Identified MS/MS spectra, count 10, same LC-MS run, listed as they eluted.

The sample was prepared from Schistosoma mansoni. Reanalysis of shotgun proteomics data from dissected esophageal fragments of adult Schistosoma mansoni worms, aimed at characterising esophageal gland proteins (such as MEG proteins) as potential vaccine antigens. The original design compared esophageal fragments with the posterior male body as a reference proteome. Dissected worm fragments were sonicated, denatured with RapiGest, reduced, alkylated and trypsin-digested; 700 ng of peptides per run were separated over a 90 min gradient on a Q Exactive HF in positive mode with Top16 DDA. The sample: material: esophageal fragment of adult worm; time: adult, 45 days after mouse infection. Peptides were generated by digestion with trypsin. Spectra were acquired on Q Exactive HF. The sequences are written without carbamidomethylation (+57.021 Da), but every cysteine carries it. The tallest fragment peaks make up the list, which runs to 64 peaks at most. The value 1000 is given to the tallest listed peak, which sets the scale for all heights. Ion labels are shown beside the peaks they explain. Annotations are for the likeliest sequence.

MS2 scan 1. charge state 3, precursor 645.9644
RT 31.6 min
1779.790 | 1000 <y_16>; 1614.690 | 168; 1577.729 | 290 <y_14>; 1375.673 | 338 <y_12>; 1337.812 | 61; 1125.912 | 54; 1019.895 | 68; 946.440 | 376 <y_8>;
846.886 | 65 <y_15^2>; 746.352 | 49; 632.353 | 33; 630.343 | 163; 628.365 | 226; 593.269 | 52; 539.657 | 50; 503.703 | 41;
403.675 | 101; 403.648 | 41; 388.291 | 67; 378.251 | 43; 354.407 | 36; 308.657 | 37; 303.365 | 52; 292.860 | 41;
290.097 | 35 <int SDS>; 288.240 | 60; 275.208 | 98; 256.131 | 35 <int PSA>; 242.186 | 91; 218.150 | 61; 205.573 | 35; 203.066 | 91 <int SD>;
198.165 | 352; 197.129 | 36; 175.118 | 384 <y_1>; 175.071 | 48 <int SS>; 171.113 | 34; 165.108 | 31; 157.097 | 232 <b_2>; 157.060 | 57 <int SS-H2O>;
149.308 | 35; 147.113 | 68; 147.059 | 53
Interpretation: GVSDSDSSVRPSALQCDR, probability 90%
Error: -2.0 ppm; Species: Schistosoma mansoni; Measured neutral mass: 1934.871 Da

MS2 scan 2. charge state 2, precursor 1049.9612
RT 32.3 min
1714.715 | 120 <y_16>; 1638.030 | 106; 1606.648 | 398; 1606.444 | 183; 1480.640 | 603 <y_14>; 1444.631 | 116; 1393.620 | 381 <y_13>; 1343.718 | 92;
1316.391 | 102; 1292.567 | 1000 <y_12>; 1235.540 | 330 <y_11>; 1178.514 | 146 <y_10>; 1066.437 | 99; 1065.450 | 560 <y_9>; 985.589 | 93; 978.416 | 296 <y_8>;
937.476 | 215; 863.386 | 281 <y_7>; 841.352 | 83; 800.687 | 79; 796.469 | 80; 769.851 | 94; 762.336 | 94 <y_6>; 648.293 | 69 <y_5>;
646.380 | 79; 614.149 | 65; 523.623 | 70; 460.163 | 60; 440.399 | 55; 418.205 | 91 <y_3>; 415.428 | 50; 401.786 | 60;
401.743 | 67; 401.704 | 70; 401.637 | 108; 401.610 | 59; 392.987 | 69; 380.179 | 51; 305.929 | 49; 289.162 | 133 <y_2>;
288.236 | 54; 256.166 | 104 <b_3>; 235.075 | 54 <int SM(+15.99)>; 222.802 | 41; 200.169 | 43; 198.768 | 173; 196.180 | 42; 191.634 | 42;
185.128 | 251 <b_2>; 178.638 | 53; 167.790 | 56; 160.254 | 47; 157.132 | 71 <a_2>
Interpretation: AIAESM(+15.99)STGGLSDTNTEENR, probability 99%
Error: -2.0 ppm; Species: Schistosoma mansoni; Measured neutral mass: 2097.908 Da

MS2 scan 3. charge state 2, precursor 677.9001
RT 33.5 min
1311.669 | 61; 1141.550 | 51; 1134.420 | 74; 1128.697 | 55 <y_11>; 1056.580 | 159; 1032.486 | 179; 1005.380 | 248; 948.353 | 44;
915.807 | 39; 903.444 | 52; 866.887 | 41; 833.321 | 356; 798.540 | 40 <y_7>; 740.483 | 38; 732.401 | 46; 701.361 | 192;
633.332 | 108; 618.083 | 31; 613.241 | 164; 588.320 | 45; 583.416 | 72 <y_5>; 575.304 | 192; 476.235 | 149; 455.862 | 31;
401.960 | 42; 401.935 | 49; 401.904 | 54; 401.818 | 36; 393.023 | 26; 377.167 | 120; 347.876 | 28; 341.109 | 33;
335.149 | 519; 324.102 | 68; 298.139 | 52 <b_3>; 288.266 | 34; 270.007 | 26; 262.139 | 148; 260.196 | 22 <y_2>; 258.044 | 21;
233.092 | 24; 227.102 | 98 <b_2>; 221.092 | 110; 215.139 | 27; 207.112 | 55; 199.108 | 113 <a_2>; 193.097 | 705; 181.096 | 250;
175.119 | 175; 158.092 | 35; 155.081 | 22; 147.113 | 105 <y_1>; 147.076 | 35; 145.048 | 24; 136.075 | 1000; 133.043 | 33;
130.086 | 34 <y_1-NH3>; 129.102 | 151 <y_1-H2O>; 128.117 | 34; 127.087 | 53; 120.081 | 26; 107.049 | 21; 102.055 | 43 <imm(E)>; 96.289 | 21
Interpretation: PEASATSKPLLLK, probability 90%
Error: -0.8 ppm; Species: Schistosoma mansoni; Measured neutral mass: 1353.786 Da
Apparently also in the isolation window: GYEGDGYYDCR [z=2] - y_1 175.119, b_2 221.092, y_2 335.149, y_4 613.241, y_6 833.321, y_7 948.353, y_9 1134.420

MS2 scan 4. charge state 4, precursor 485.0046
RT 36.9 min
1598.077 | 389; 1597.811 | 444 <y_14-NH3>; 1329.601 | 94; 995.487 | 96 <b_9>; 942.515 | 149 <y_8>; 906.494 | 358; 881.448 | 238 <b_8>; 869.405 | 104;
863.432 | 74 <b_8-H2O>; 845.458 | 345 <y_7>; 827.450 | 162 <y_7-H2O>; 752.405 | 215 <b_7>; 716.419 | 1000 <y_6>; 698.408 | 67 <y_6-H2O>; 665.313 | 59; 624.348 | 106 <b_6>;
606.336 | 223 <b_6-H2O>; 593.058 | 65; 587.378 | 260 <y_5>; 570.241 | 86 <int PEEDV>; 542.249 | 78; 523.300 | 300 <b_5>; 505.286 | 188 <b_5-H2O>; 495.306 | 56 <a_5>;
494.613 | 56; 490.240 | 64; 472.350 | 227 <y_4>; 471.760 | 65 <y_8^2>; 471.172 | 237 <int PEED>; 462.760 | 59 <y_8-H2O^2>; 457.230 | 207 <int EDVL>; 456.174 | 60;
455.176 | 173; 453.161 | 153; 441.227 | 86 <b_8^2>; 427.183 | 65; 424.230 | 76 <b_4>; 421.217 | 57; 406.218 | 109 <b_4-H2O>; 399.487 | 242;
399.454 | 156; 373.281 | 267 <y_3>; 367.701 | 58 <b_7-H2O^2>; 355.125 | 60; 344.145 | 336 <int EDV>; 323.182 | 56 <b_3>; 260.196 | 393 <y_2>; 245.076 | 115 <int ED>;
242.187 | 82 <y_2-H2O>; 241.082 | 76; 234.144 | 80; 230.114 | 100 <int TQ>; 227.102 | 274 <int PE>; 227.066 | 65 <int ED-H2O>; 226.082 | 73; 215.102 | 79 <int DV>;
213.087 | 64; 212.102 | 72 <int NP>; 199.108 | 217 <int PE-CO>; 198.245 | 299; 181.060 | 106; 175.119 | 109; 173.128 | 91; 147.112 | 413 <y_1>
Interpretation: KGHTVTQENPEEDVLLK, probability 99%
Error: -0.5 ppm; Species: Schistosoma mansoni; Measured neutral mass: 1935.989 Da

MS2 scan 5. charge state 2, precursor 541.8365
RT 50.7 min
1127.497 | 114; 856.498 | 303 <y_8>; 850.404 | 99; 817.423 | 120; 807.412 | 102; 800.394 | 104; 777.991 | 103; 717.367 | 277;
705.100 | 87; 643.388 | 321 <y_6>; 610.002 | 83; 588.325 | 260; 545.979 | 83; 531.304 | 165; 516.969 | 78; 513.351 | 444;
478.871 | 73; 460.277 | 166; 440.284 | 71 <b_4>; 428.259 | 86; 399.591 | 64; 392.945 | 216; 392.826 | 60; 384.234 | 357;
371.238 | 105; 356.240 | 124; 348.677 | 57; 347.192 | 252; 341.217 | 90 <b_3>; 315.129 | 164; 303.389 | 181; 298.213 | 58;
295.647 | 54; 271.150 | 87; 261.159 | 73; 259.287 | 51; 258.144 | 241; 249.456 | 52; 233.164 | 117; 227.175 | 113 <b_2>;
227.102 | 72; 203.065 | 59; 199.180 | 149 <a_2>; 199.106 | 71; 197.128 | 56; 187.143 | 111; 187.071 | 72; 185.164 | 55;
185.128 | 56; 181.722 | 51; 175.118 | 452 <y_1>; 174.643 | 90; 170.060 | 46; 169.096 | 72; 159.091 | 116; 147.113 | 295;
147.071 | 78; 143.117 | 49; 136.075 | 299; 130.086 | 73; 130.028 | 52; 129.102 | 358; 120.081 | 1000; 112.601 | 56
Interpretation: LINVVGQALR, probability 90%
Error: -2.2 ppm; Species: Schistosoma mansoni; Measured neutral mass: 1081.658 Da
Apparently also in the isolation window: RNIFGESDELIAEK [z=3] - y_1 147.113, b_2 271.150, y_3 347.192, b_3 384.234, y_4 460.277, b_4 531.304, b_5 588.325, b_6 717.367, y_7 817.423

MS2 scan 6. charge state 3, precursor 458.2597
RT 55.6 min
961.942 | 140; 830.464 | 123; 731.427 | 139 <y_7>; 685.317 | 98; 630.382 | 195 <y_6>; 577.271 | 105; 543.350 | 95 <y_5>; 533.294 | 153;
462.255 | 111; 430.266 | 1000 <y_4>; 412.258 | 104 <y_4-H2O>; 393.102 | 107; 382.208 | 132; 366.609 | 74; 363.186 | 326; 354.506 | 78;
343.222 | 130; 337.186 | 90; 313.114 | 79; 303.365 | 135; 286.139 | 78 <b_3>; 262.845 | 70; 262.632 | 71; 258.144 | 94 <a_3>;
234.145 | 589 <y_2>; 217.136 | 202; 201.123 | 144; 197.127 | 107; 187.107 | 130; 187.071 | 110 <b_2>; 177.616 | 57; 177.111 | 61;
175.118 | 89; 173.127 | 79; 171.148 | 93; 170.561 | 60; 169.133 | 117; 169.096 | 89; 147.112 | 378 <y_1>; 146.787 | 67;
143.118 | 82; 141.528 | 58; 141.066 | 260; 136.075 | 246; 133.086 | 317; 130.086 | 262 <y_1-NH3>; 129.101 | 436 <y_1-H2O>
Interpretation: ADVVSGLTSLPVSK, probability 99%
Error: -2.7 ppm; Measured neutral mass: 1371.757 Da

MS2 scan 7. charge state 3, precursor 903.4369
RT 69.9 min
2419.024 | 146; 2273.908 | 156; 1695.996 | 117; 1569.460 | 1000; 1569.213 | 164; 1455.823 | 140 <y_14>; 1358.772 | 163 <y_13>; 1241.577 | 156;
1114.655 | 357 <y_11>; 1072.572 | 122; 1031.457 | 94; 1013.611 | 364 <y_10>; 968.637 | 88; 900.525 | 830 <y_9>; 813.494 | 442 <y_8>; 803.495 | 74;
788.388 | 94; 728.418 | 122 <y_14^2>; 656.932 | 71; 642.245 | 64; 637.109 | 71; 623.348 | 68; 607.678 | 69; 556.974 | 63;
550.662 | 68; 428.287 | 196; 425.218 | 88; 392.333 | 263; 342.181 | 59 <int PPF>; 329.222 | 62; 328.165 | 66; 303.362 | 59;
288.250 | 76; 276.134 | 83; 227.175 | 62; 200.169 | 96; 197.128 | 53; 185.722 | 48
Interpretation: MAENTACSEVCPPFTISGANAVLLR, probability 90%
Error: +4.5 ppm; Species: Schistosoma mansoni; Measured neutral mass: 2707.289 Da

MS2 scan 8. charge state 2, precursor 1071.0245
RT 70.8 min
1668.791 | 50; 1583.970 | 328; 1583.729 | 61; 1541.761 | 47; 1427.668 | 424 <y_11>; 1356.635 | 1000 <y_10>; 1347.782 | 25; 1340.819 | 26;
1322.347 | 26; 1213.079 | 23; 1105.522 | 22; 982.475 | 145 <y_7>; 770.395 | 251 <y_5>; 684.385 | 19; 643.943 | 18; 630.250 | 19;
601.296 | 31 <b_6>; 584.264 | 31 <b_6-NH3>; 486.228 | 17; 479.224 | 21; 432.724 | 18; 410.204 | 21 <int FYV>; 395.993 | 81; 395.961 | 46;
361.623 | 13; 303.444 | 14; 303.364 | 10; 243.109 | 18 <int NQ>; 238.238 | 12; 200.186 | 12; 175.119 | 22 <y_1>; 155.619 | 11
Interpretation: LSSANQLAPYNPDWFYVR, probability 90%
Error: -1.6 ppm; Measured neutral mass: 2140.034 Da

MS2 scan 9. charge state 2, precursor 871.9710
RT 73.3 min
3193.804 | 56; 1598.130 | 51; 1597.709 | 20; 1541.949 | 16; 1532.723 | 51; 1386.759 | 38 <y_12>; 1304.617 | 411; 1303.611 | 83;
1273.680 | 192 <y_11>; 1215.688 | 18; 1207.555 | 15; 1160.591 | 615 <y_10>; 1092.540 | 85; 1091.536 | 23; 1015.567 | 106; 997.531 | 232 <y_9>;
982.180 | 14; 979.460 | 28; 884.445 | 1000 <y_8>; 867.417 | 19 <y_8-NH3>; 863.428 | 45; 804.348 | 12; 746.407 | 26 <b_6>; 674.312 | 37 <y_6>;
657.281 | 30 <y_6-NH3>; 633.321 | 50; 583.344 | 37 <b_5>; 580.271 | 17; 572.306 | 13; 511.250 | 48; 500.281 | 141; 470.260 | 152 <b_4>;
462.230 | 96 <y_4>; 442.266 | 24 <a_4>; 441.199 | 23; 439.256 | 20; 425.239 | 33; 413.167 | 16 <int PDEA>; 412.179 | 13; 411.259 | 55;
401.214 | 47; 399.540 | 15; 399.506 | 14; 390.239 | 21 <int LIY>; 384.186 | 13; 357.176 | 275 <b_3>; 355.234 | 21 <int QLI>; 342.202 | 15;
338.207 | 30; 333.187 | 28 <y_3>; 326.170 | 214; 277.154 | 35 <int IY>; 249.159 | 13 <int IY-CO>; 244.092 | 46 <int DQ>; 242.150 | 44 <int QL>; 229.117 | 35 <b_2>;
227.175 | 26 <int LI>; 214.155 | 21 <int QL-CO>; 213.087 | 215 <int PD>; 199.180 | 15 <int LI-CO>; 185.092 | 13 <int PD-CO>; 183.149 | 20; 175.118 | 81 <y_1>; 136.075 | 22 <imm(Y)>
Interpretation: LDQLIYIPLPDEASR, probability 99%
Error: +1.4 ppm; Species: Schistosoma mansoni; Measured neutral mass: 1741.927 Da
Apparently also in the isolation window: IPDLPDLDTFDVPER [z=2] - b_3 326.170, y_3 401.214, b_4 439.256, y_4 500.281, y_7 863.428, y_9 1091.536, y_11 1303.611

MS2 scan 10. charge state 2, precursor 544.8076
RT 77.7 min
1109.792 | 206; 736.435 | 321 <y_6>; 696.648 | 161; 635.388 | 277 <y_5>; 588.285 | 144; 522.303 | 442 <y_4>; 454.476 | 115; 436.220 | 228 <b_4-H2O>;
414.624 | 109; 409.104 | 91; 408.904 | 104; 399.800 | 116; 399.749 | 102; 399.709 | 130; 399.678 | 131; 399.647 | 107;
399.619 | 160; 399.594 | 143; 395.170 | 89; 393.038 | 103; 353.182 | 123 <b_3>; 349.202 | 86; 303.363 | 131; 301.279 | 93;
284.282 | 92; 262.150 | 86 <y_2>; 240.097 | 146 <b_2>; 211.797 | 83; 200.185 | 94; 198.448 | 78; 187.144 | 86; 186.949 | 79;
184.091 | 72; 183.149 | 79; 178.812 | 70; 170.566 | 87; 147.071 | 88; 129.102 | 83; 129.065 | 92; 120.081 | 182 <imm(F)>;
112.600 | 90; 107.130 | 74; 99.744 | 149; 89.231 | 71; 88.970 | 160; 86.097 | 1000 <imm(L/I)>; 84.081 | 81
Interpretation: (-17.03)-QQLTLFLSR, probability 99%
Error: -1.8 ppm; Species: Schistosoma mansoni; Measured neutral mass: 1087.601 Da